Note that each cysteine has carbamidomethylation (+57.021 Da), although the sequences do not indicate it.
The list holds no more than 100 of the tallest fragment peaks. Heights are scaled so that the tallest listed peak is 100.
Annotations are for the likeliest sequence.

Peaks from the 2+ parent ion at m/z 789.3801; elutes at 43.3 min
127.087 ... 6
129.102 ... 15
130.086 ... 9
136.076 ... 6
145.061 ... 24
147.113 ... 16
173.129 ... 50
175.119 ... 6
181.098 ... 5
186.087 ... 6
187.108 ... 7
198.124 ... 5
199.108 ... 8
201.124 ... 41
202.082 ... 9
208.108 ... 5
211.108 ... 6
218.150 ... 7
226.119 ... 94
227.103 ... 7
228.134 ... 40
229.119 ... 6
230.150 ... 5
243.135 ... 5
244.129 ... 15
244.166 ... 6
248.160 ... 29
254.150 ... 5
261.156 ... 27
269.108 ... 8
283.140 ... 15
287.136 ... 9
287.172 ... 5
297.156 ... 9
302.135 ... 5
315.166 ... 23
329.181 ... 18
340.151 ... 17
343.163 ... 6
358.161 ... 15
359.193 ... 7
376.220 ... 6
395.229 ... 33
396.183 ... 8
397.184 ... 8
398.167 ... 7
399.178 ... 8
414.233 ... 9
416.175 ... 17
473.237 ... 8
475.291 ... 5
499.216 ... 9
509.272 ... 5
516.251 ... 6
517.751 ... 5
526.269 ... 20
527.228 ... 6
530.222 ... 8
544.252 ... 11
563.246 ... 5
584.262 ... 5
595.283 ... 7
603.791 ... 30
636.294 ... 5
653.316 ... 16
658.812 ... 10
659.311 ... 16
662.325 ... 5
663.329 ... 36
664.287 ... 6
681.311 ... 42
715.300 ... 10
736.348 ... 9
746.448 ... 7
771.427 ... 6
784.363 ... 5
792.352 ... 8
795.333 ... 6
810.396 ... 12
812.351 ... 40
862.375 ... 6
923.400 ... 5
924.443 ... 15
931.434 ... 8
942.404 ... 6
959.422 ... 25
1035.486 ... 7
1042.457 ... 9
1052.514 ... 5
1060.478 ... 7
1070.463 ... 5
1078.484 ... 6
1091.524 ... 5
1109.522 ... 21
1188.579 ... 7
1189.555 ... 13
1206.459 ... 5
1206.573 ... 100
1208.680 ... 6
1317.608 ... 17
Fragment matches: 1206.57 y10; 226.12 b2-H2O; 681.31 int. PGQNFH; 228.13 int. VQ; 663.33 y5; 395.23 y3; 603.79 y10^2; 248.16 y2; 145.06 b1; 1109.52 y9; 1317.61 y11-NH3; 416.18 int. FHM; 659.31 y11-NH3^2; 147.11 y1; 924.44 y7; 129.10 y1-H2O; 244.13 b2; 283.14 int. QPG; 1189.56 y10-NH3; 810.40 y6; 544.25 int. PGQNF; 658.81 y11-H2O^2; 130.09 y1-NH3; 397.18 int. PGQN; 269.11 int. HM; 399.18 int. NFH; 530.22 int. NFHM; 595.28 y10-NH3^2; 186.09 int. GQ; 230.15 y2-H2O; 563.25 int. FHMF
Best match: [+43.0058]-TVQPGQNFHMFTK
Estimated probability: 0.99
Matched intensity: 51%
Bond coverage: 10 of 12
Organism: Homo sapiens
Neutral mass: 1576.746 Da
Order taken from the database: G5-Q6, H9-M10

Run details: The analysed material came from Homo sapiens. Experimental condition: clinical group: histologically normal; time: adult; material: monocytes; extract: basic reversed-phase peptide fractionation; method: basic reversed-phase fractionation, LTQ Orbitrap Elite; fraction: 27. Precursors were fragmented using HCD.